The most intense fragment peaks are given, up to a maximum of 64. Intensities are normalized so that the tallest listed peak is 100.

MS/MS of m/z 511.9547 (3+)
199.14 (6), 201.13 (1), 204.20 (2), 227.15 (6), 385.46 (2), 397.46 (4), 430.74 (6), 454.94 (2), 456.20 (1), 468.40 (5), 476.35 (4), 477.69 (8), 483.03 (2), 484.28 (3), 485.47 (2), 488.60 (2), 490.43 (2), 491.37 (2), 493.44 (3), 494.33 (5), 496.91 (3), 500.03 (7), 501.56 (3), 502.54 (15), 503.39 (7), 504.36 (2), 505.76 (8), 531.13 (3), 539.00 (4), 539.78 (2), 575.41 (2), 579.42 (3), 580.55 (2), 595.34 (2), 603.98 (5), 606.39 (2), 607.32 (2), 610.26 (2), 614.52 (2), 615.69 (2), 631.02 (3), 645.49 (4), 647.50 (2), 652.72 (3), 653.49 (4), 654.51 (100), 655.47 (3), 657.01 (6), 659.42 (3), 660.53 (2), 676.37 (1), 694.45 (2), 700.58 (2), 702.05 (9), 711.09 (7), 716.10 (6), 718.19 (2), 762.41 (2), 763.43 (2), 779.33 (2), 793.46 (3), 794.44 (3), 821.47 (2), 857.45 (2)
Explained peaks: 659.42 (y6), 603.98 (y11^2+), 654.51 (y12^2+), 711.09 (y13^2+), 227.15 (b2), 502.54 (b9^2+), 702.05 (y13-18^2+), 199.14 (a2), 660.53 (y6 M+1)
Best match: LLTELAAYKPTEGK
Chance of being right: 99%
Competing matches: none
Modifications: none
Chemical formula: C70H116N16O22
Error: -1.8 ppm
Intensity explained: 48%
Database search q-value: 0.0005
Residues the ladder does not order: E4-Y8, P10-K14

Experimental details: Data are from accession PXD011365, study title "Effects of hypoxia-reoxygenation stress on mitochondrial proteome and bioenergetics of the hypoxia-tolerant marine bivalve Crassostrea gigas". Organism of origin: Magallana gigas. The sample: material: gill mitochondria; extract: phosphoprotein-enriched mitochondrial proteins. Digestion protease: trypsin. Fragment tolerance: 0.5 m/z.